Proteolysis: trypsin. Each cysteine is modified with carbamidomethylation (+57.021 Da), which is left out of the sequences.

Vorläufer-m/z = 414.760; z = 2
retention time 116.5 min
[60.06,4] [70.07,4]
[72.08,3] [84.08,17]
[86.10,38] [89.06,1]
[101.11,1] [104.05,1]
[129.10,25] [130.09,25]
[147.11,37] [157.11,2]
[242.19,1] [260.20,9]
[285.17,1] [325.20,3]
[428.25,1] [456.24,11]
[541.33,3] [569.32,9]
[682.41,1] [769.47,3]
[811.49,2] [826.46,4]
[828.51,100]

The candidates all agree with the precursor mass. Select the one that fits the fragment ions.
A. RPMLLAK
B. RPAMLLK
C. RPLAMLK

B

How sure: 98%
Matched peaks: 70.07: imm(P) | 84.08: imm(K-17) | 86.10: imm(L/I) | 101.11: imm(K) | 104.05: imm(M) | 129.10: y1-18 | 130.09: y1-17 | 147.11: y1 | 242.19: y2-18 | 260.20: y2 | 285.17: b5^2 | 325.20: b3 | 428.25: a4 | 456.24: b4 | 541.33: a5 | 569.32: b5 | 682.41: b6 | 828.51: prec